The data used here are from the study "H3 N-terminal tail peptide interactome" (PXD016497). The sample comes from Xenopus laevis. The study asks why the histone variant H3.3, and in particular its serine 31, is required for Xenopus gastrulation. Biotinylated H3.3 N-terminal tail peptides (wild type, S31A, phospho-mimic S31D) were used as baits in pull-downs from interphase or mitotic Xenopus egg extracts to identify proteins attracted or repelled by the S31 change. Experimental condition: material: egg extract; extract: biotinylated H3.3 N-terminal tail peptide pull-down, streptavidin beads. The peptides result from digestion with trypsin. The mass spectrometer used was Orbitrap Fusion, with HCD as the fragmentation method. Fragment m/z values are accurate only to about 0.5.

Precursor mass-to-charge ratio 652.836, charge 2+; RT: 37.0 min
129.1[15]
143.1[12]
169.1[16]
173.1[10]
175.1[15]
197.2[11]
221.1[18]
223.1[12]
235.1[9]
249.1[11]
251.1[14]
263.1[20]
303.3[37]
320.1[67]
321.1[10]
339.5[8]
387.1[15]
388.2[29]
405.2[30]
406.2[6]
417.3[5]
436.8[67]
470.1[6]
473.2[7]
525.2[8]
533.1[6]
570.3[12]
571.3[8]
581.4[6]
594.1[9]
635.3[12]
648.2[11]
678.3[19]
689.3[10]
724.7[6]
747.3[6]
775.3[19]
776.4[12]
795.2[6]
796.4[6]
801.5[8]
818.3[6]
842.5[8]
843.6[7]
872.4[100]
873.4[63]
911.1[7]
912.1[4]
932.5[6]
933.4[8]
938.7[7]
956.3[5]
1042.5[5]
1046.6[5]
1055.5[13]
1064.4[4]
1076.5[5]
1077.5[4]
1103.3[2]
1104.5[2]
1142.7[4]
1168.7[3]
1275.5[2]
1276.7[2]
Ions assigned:
y1: 175.1
a2: 235.1
b2: 263.1
y2: 303.3
b3: 320.1
y6^2+: 388.2
a4: 405.2
y7^2+: 436.8
y10-H2O^2+: 570.3
y4: 581.4
y5: 678.3
y6: 775.3
y6 M+1: 776.4
y7: 872.4
y7 M+1: 873.4
y9: 1042.5
Candidate peptides:
* FDGIPPPYDKR - almost certain, 99%
Modified residues: none
Molecular formula: C61H89N15O17
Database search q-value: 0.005